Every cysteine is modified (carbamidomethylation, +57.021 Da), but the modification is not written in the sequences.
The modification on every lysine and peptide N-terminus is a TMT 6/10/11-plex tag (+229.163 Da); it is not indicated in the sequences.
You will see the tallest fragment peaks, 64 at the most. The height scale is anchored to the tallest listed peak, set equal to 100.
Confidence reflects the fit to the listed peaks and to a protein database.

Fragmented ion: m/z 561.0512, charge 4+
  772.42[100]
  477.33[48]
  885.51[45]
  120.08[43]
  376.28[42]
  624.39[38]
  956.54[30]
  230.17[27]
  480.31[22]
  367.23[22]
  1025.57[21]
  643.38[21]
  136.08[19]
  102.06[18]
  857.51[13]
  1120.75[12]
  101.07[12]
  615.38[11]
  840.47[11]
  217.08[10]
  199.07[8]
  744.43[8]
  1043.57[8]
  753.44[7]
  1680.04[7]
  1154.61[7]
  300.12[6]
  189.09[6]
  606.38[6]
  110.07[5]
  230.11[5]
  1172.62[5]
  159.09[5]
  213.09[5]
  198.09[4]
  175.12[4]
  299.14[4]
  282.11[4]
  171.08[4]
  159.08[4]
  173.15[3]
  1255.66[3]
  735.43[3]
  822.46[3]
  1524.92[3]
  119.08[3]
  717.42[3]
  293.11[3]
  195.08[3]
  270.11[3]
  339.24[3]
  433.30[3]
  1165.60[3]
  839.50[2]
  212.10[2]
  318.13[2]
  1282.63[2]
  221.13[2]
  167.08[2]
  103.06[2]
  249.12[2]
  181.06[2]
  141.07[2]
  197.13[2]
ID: HLYEIASETQSEFTK 0.99
Modifications: only the fixed ones
Molecular formula: C95[13C]8H159N21[15N]2O32
Bonds covered: 13 of 14
Species: Cupriavidus necator
Precursor neutral mass: 2240.176 Da
Residues whose order the peaks leave open: T9-Q10
Fragment annotation: 101.07 [imm Q], 102.06 [imm E], 110.07 [imm H], 120.08 [imm F], 136.08 [imm Y], 141.07 [internal AS-H2O], 159.08 [internal AS], 189.09 [internal SE-CO], 199.07 [internal SE-H2O], 212.10 [internal TQ-H2O], 217.08 [internal SE], 221.13 [internal FT-CO], 230.11 [internal TQ], 230.17 [whole tag], 249.12 [internal FT], 293.11 [internal YE], 300.12 [internal SET-H2O], 318.13 [internal SET], 339.24 [a1], 367.23 [b1], 376.28 [y1], 477.33 [y2], 480.31 [b2], 606.38 [y3-H2O], 615.38 [a3], 624.39 [y3], 643.38 [b3], 735.43 [y4-H2O], 744.43 [a4], 753.44 [y4], 772.42 [b4], 822.46 [y5-H2O], 840.47 [y5], 857.51 [a5], 885.51 [b5], 956.54 [b6], 1025.57 [b7-H2O], 1043.57 [b7], 1154.61 [b8-H2O], 1172.62 [b8], 1255.66 [b9-H2O]

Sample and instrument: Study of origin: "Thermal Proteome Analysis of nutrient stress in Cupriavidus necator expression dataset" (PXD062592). The sample was prepared from Cupriavidus necator H16. Experimental condition: strain: H16; material: cells. Digested with trypsin. The mass spectrometer used for acquisition was Q Exactive. Note that fragments of known charge are reported as if singly charged.